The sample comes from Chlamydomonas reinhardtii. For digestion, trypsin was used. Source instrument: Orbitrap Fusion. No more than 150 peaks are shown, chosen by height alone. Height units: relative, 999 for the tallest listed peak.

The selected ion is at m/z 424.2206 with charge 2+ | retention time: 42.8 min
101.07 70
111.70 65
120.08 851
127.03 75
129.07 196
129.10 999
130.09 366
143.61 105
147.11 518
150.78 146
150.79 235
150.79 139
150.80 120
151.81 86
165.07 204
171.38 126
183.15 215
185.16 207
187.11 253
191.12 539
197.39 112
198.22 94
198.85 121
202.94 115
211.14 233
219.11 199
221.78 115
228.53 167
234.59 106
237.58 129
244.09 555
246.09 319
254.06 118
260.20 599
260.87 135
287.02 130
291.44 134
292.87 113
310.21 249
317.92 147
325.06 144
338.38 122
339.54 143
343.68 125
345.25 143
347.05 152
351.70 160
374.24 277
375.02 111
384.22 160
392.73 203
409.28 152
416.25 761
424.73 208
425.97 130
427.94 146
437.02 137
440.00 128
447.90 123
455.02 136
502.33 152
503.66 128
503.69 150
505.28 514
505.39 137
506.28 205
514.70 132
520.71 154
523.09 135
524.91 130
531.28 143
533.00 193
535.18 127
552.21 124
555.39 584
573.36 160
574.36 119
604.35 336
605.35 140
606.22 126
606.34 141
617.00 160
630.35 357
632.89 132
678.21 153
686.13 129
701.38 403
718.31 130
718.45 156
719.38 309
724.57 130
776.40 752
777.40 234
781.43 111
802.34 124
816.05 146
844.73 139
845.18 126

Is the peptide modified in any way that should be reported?
No, nothing to report.

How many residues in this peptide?
The peptide has 8 residues.

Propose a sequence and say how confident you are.
AGDVMNIK (confidence 99%)

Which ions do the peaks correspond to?
| m/z | ion |
|---|---|
| 147.11 | y1 |
| 260.20 | y2 |
| 374.24 | y3 |
| 505.28 | y4 |
| 604.35 | y5 |
| 719.38 | y6 |
| 776.40 | y7 |
| 129.07 | b2 |
| 244.09 | b3 |
| 129.10 | y1-H2O |
| 130.09 | y1-NH3 |
| 101.07 | a2 |
| 506.28 | y4 isotope |
| 605.35 | y5 isotope |
| 777.40 | y7 isotope |

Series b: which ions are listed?
b2 and b3.

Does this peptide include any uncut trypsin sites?
No missed cleavages.